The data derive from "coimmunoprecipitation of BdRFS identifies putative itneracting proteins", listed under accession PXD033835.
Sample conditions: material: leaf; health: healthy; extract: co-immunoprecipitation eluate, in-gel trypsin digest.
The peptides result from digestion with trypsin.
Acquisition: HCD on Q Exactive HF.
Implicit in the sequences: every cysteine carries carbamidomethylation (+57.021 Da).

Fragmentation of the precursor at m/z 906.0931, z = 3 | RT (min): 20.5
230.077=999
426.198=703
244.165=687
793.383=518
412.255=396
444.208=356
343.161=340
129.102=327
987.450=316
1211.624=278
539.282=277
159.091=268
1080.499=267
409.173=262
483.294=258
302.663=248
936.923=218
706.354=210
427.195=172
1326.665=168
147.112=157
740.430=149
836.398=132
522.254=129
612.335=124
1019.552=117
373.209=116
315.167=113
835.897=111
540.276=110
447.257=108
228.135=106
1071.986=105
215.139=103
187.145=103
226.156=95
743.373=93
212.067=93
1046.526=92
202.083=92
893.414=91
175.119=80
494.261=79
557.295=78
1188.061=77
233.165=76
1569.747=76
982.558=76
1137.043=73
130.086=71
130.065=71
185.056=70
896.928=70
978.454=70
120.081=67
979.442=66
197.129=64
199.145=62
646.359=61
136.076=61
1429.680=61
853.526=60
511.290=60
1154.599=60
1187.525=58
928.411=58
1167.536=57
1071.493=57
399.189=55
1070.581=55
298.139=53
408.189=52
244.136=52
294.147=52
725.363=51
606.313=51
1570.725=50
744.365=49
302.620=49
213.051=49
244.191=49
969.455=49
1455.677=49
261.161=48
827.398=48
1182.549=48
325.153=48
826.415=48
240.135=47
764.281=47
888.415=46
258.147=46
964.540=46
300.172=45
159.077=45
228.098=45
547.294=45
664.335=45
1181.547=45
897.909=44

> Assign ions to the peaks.
mz,ion
129.10,y1-H2O+
130.09,y1-NH3+
147.11,y1+
159.09,W immonium
187.15,int. LT-CO
197.13,int. LT-H2O
202.08,a2+
212.07,b2-H2O+
213.05,b2-NH3+
215.14,int. LT
226.16,y2-H2O+
228.14,int. NL
230.08,b2+
240.14,int. APA
244.17,y2+
258.15,int. KE
298.14,int. EAP
300.17,int. LW
315.17,a3+
325.15,b3-H2O+
343.16,b3+
412.26,y4+
426.20,b4-H2O+
444.21,b4+
483.29,y5+
539.28,b5-H2O+
557.30,b5+
606.31,y12++
612.34,y6+
725.36,b6-H2O+
740.43,y7+
743.37,b6+
826.42,b7-H2O+
827.40,b7-NH3+
835.90,y16++
836.40,y16++ 13C
853.53,y8+
893.41,y17++
928.41,y18-NH3++
936.92,y18++
964.54,y9-H2O+
978.45,y19-H2O++
982.56,y9+
987.45,y19++
1071.49,y20-H2O++
1071.99,y20-NH3++
1080.50,y20++
1137.04,y21++
1154.60,y11+
1211.62,y12+
1326.67,y13+
1455.68,y14+
1569.75,y15+

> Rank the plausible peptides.
DNLTLWTSDTNEDGGDEIKEAPAPK
Conf.: 99%
Probably mixed in: GVVQYVYNNQFQPEK, 2+, precursor 906.95. Ions: y3+ 373.21, b6+ 646.36, y9+ 1167.54, y11+ 1429.68